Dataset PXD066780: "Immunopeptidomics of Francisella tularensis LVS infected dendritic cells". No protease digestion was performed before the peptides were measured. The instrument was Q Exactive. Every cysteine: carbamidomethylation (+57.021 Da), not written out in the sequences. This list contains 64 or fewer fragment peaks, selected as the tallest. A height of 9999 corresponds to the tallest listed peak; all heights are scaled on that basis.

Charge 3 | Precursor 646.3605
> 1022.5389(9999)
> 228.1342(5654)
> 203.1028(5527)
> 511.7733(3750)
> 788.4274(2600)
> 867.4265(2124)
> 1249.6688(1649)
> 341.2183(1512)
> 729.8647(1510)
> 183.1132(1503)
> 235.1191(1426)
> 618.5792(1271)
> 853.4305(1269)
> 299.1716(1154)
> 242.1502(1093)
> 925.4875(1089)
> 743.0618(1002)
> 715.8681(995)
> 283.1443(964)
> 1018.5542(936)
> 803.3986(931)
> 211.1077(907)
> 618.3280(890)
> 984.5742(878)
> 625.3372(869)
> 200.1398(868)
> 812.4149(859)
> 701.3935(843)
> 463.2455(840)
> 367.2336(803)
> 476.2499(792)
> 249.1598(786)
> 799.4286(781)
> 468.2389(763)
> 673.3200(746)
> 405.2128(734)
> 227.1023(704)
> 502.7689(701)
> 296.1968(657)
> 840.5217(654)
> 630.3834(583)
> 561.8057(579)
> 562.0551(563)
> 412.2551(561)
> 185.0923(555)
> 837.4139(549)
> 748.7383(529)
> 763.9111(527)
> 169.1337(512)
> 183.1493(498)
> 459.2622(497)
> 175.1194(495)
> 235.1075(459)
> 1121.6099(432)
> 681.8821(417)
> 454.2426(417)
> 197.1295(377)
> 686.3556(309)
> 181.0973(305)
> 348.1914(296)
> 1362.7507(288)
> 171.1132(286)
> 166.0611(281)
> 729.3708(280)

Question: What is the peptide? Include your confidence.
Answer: LNLAYIGAVPHSGIEQVR
How sure: firm

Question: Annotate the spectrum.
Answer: {"y9": 1022.5389, "b2": 228.1342, "y9++": 511.7733, "y7": 788.4274, "y12": 1249.6688, "b3": 341.2183, "int. PH": 235.1191, "int. NLA": 299.1716, "int. IGA": 242.1502, "y8": 925.4875, "b2-NH3": 211.1077, "y12++": 625.3372, "a2": 200.1398, "y6": 701.3935, "y8++": 463.2455, "b8-NH3": 799.4286, "int. AYIG": 405.2128, "y9-H2O++": 502.7689, "b4": 412.2551, "int. VP-CO": 169.1337, "y1": 175.1194, "int. AY": 235.1075, "y10": 1121.6099, "y13++": 681.8821, "y8-H2O++": 454.2426, "int. VP": 197.1295, "int. LAY": 348.1914, "y13": 1362.7507, "int. IG": 171.1132}

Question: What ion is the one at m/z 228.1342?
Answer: Identity of m/z 228.1342: b2 - the first 2 residues (LN), charge 1+.

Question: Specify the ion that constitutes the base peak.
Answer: It is y9 at m/z 1022.5389: the last 9 residues (PHSGIEQVR), charge 1+.

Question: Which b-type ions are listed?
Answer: b2, b3 and b4.